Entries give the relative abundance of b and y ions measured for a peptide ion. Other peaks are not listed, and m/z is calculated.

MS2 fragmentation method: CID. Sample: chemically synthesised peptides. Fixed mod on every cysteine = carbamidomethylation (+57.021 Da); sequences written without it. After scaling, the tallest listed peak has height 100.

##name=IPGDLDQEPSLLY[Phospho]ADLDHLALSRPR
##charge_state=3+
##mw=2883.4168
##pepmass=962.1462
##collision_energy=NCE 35
# m/z (Th)	I(rel)	ion
350.217	4	y6^2
383.193	27	b4
428.273	8	y3
475.288	100	y8^2
496.277	8	b5
515.305	15	y4
532.802	15	y9^2
589.344	42	y10^2
611.304	27	b6
628.389	19	y5
646.857	8	y11^2
682.376	12	y12^2
699.426	31	y6
739.362	15	b7
803.891	15	y13^2
812.510	15	y7
860.433	12	y14^2
868.405	50	b8
916.975	12	y15^2
949.569	23	y8
1009.017	69	y17^2
1036.964	4	b18^2
1052.490	4	b10
1064.596	38	y9
1073.538	23	y18^2
1093.506	8	b19^2
1129.025	88	b20^2
1137.568	19	y19^2
1165.573	8	b11
1177.680	15	y10
1185.567	12	b21^2
1195.081	50	y20^2
1251.623	27	y21^2
1278.658	4	b12
1307.133	8	b23^2
1309.136	8	y22^2
1337.647	15	y23^2
1363.744	8	y12
1521.687	4	b13
1707.751	8	b15
1935.862	8	b17

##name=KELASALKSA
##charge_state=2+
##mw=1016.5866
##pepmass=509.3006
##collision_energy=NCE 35
# m/z (Th)	I(rel)	ion
258.145	19	b2
371.229	28	b3
418.266	17	y4
421.261	11	b8^2
442.266	33	b4
445.253	17	y9^2
464.777	3	b9^2
489.303	17	y5
529.298	12	b5
576.335	47	y6
600.335	42	b6
647.372	54	y7
760.456	100	y8
889.499	100	y9

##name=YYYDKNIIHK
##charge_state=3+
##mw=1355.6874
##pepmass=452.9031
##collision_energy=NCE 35
# m/z (Th)	I(rel)	ion
147.113	1	y1
284.172	2	y2
327.134	8	b2
376.742	5	y6^2
397.256	6	y3
424.185	5	b6^2
434.256	15	y7^2
490.197	1	b3
510.340	2	y4
515.788	100	y8^2
597.319	23	y9^2
605.224	3	b4

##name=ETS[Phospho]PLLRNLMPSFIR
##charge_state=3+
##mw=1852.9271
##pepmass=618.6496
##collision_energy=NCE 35
# m/z (Th)	I(rel)	ion
175.119	5	y1
231.098	3	b2
288.203	5	y2
310.182	100	y5^2
375.702	19	y6^2
398.096	3	b3
432.244	1	y7^2
435.271	16	y3
439.213	2	b7^2
489.265	3	y8^2
495.149	24	b4
496.234	6	b8^2
522.303	28	y4
552.776	14	b9^2
567.316	42	y9^2
608.233	4	b5
623.858	2	y10^2
680.400	2	y11^2
721.317	2	b6
728.927	36	y12^2
750.397	51	y6
812.426	14	y13^2
863.481	5	y7
877.418	2	b7
977.524	3	y8
991.461	2	b8
1104.545	2	b9
1235.585	3	b10

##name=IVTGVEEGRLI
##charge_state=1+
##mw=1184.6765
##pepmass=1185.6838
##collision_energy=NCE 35
# m/z (Th)	I(rel)	ion
401.287	1	y3
458.309	22	y4
470.297	2	b5
587.351	23	y5
599.340	2	b6
716.394	2	y6
728.383	3	b7
785.404	2	b8
815.462	3	y7
872.484	10	y8
941.505	69	b9
973.531	7	y9
1054.589	21	b10
1072.600	100	y10

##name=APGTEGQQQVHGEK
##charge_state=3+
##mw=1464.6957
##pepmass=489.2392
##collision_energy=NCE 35
# m/z (Th)	I(rel)	ion
169.097	3	b2
456.209	2	b5
470.236	7	y4
505.754	12	y9^2
567.270	3	b11^2
569.304	7	y5
570.276	14	y10^2
620.799	4	y11^2
641.289	13	b7
649.310	100	y12^2
660.302	4	b13^2
697.363	16	y6
825.421	2	y7
897.406	1	b9

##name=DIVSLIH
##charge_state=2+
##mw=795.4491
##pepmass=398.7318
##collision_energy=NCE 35
# m/z (Th)	I(rel)	ion
156.077	2	y1
229.118	37	b2
269.161	2	y2
284.676	10	y5^2
328.187	12	b3
382.245	3	y3
469.277	28	y4
568.345	100	y5

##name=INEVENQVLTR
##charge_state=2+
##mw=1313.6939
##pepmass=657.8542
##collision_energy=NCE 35
# m/z (Th)	I(rel)	ion
228.134	17	b2
276.167	28	y2
357.177	35	b3
389.251	51	y3
456.245	21	b4
479.769	1	y8^2
488.319	36	y4
544.291	6	y9^2
585.288	14	b5
601.312	14	y10^2
616.378	14	y5
699.331	5	b6
730.421	45	y6
827.389	8	b7
859.463	100	y7
926.458	17	b8
958.532	48	y8
1039.542	13	b9
1087.574	33	y9
1140.589	10	b10
1201.617	2	y10

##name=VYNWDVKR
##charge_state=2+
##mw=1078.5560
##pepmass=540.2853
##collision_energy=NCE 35
# m/z (Th)	I(rel)	ion
175.119	11	y1
263.139	18	b2
303.214	8	y2
352.198	4	y5^2
377.182	16	b3
402.282	23	y3
409.219	75	y6^2
453.229	2	b7^2
490.751	94	y7^2
517.309	53	y4
563.261	4	b4
678.288	7	b5
703.389	54	y5
777.357	4	b6
817.432	100	y6
905.452	3	b7
980.495	7	y7

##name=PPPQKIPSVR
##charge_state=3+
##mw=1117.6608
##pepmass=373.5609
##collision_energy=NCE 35
# m/z (Th)	I(rel)	ion
195.113	3	b2
229.640	32	y4^2
274.187	3	y2
274.663	3	b5^2
286.182	13	y5^2
331.205	72	b6^2
350.229	1	y6^2
361.219	7	y3
420.224	5	b4
458.272	100	y4
462.785	16	y8^2
511.311	11	y9^2
548.319	19	b5
571.356	3	y5
661.403	5	b6

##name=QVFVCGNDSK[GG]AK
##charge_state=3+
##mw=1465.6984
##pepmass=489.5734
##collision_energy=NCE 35
# m/z (Th)	I(rel)	ion
147.113	4	y1
218.150	17	y2
228.134	6	b2
230.648	1	y3^2
274.164	12	y4^2
331.677	16	y5^2
375.203	3	b3
388.698	11	y6^2
417.209	51	y7^2
460.288	27	y3
474.271	18	b4
497.225	76	y8^2
547.320	94	y4
620.293	100	y10^2
625.285	17	b10^2
634.302	3	b5
660.804	5	b11^2
662.347	34	y5
669.827	7	y11^2
691.323	2	b6
776.390	10	y6
805.366	1	b7
833.411	12	y7
920.393	1	b8
993.442	1	y8